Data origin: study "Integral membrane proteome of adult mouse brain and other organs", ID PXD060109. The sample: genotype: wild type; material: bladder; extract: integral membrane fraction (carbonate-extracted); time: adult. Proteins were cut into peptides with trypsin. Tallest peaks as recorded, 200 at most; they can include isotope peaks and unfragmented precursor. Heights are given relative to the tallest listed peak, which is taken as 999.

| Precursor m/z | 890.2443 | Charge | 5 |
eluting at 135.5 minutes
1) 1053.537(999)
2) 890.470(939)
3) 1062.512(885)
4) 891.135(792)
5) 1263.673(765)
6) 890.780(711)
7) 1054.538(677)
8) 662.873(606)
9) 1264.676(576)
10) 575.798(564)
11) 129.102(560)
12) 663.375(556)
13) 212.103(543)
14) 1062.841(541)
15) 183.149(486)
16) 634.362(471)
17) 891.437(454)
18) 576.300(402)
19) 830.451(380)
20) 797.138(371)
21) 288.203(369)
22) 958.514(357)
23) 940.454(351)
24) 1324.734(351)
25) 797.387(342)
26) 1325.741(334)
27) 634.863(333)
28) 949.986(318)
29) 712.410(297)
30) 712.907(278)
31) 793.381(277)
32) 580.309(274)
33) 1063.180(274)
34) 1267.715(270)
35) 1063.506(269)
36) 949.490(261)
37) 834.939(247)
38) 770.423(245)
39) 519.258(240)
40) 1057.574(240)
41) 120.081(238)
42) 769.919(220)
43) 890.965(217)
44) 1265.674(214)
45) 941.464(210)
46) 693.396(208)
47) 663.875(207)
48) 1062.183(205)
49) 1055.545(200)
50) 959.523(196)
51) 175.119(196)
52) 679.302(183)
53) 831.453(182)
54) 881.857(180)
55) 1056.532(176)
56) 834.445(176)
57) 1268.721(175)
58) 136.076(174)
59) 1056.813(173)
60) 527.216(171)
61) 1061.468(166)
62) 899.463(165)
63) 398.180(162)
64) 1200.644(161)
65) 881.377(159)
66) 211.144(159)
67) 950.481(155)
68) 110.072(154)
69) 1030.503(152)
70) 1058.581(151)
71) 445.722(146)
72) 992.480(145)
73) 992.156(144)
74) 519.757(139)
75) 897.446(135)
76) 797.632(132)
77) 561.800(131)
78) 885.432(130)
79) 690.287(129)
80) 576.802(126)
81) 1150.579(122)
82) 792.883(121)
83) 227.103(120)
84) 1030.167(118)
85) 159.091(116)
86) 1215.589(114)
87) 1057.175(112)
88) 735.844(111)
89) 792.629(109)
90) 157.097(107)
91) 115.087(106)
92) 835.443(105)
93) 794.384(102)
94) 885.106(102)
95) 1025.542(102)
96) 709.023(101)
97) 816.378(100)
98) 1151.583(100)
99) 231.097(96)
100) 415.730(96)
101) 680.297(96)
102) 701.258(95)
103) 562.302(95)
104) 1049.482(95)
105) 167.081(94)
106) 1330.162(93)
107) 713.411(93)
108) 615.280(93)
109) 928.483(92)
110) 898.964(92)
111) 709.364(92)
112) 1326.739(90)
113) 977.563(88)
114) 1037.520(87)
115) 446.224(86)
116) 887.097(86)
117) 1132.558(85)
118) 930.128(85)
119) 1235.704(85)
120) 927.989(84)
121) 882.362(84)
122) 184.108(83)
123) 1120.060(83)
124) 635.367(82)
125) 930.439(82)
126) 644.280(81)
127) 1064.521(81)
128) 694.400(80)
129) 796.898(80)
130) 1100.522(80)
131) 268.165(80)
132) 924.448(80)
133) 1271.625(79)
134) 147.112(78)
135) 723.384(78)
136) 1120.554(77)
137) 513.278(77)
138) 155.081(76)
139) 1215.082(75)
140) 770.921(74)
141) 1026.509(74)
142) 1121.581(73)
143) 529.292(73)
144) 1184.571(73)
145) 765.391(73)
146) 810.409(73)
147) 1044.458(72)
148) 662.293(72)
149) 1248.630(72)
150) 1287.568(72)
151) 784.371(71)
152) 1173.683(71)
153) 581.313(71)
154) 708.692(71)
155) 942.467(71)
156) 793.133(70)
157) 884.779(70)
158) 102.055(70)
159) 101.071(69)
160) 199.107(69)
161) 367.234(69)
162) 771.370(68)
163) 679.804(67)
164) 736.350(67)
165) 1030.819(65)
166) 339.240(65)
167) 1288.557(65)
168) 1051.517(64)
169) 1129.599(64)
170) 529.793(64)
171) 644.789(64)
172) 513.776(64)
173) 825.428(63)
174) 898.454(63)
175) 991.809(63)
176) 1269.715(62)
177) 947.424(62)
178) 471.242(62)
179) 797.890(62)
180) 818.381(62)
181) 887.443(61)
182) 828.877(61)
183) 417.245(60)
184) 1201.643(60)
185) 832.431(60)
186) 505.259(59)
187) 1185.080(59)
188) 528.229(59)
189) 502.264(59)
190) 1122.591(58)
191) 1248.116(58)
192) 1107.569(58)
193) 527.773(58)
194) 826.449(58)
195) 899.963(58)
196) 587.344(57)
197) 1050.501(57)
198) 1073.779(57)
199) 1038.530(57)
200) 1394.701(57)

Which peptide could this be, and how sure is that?
#1 GVSSPDHIFLPIPNWEYKENPETEEDVGPIVQHIYELR [99%]

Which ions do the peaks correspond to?
y1 = 175.119, y2 = 288.203, y3 = 417.245, y4 = 580.309, y5 = 693.396, y6 = 830.451, y6 2+ = 415.730, y7 = 958.514, y8 = 1057.574, y8 2+ = 529.292, y10 = 1267.715, y10 2+ = 634.362, y11 = 1324.734, y11 2+ = 662.873, y12 2+ = 712.410, y13 2+ = 769.919, y14 2+ = 834.445, y15 2+ = 898.964, y16 2+ = 949.490, y18 3+ = 708.692, y21 2+ = 1248.116, y24 3+ = 991.809, y26 3+ = 1062.183, b2 = 157.097, b7 = 680.297, b8 = 793.381, b9 = 940.454, b10 = 1053.537, b11 = 1150.579, b11 2+ = 575.798, b12 = 1263.673, y4-H2O = 562.302, y7-NH3 2+ = 471.242, y14-H2O 2+ = 825.428, b7-H2O = 662.293, a2 = 129.102, a8 = 765.391, a10 = 1025.542, a11 = 1122.591, internal GP = 155.081, internal LP-CO = 183.149, internal PN-CO = 184.108, internal PE-CO = 199.107, internal LP = 211.144, internal PN = 212.103, internal PE = 227.103, internal ET = 231.097, internal GPI = 268.165, internal VGPI = 367.234, internal PNW = 398.180, internal PNWEY = 690.287, internal PETEED = 701.258, internal PDHIFL = 723.384, internal PNWEYK = 818.381, imm. Q = 101.071, imm. E = 102.055, imm. H = 110.072, imm. F = 120.081, imm. Y = 136.076, imm. W = 159.091, y8 2+ isotope = 529.793, b11 2+ isotope = 576.300, b11 2+ 2nd isotope = 576.802, y4 isotope = 581.313, y10 2+ isotope = 634.863, y10 2+ 2nd isotope = 635.367, y11 2+ isotope = 663.375, y11 2+ 2nd isotope = 663.875, y5 isotope = 694.400, y18 3+ isotope = 709.023, y12 2+ isotope = 712.907, y12 2+ 2nd isotope = 713.411, y13 2+ isotope = 770.423, y13 2+ 2nd isotope = 770.921, b8 isotope = 794.384, y6 isotope = 831.453, y15 2+ isotope = 899.463, y15 2+ 2nd isotope = 899.963, b9 isotope = 941.464, b9 2nd isotope = 942.467, y16 2+ isotope = 949.986, y16 2+ 2nd isotope = 950.481, y7 isotope = 959.523, b10 isotope = 1054.538, b10 2nd isotope = 1055.545, y8 isotope = 1058.581, b11 isotope = 1151.583, b12 isotope = 1264.676, b12 2nd isotope = 1265.674, y10 isotope = 1268.721, y10 2nd isotope = 1269.715, y11 isotope = 1325.741, y11 2nd isotope = 1326.739

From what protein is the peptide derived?
Integrin alpha-V (Itgav, P43406), residues 776 to 813.

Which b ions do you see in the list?
b2, b7, b8, b9, b10, b11 and b12.